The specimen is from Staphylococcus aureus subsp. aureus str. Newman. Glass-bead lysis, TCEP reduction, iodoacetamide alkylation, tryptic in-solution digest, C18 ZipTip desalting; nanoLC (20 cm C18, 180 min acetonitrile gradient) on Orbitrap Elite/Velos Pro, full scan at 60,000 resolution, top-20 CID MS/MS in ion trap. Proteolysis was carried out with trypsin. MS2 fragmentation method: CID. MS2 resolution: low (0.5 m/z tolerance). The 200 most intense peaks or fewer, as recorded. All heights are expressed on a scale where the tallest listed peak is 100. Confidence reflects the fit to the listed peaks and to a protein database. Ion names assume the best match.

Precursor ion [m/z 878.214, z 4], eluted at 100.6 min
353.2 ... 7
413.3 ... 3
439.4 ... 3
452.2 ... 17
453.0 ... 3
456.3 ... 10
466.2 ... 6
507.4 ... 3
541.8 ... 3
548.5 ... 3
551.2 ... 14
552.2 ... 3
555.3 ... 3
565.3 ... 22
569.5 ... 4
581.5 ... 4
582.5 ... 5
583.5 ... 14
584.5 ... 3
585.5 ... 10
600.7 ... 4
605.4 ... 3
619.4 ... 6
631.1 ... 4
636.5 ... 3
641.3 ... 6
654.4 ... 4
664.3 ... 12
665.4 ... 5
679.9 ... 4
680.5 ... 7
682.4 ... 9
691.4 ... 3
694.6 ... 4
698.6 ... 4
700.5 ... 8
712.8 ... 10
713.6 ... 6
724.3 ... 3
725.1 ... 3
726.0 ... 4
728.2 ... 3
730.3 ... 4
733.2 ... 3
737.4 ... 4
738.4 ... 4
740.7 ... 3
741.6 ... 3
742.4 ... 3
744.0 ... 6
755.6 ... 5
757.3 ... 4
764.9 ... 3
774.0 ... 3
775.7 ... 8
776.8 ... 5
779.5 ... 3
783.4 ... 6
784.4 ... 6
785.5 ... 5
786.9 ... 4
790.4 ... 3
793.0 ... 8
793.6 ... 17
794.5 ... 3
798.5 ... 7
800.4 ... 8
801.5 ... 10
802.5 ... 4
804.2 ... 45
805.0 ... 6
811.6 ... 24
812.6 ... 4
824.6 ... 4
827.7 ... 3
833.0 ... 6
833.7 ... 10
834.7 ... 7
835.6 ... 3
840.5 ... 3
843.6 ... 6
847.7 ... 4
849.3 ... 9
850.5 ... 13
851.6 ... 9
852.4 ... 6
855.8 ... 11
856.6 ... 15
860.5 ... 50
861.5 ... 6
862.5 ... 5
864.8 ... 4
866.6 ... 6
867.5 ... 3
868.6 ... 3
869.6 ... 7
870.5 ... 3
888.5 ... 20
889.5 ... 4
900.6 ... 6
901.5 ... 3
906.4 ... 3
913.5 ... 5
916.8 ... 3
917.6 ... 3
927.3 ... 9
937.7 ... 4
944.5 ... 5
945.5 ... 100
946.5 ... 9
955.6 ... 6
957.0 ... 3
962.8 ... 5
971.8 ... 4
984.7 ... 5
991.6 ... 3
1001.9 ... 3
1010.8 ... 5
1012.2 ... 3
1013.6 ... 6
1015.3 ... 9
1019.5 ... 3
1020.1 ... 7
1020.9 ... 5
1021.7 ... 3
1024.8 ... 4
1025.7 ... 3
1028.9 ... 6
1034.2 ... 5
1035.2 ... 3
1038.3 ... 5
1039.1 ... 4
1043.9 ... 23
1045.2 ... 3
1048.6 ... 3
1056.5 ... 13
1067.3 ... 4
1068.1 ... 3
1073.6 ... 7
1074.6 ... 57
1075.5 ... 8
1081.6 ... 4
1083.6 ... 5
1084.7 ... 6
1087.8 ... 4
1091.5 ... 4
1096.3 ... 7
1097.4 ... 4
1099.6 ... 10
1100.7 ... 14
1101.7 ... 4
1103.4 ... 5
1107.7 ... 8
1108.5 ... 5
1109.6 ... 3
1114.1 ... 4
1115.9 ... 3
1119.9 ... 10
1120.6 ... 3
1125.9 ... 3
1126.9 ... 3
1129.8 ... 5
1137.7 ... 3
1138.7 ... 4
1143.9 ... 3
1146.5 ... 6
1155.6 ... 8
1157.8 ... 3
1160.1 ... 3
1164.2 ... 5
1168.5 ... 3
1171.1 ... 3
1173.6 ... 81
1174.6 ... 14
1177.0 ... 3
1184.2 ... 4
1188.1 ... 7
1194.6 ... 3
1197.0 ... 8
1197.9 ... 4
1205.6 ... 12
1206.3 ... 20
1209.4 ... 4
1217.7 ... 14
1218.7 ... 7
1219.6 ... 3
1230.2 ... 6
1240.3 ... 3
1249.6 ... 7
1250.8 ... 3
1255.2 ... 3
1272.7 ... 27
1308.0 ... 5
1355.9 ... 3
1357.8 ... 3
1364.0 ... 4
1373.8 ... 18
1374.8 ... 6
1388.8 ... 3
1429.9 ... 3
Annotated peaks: 1015.3 = y19++, 1043.9 = y20++ +G, 1107.7 = y21++ +Q, 1205.6 = y23++ +PV, 804.2 = y23+++, 1013.6 = b9, 1100.7 = b10 +S, 551.2 = b10++, 712.8 = b13++ +PVQ, 849.3 = b16++ +GSE, 801.5 = b23+++, 1101.7 = b10 M+1
Rank 1: R[Label:13C(6)15N(4)]GDVYLADLSPVQGSEQGGVR[Label:13C(6)15N(4)]PVVIIQNDTGNK[Label:13C(6)15N(2)]
Match probability: 0.98
Other candidates: n/a
Elemental formula: C131[13C]18H245N35[15N]10O51
Calculated mass: 3508.8268 Da
Matched intensity: 11%
Backbone bonds with an ion: 7 of 32
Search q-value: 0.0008
From protein: Endoribonuclease MazF (mazF, A6QIR4)
Location: 4-36
Organism: Staphylococcus aureus
Measured neutral mass: 3508.827 Da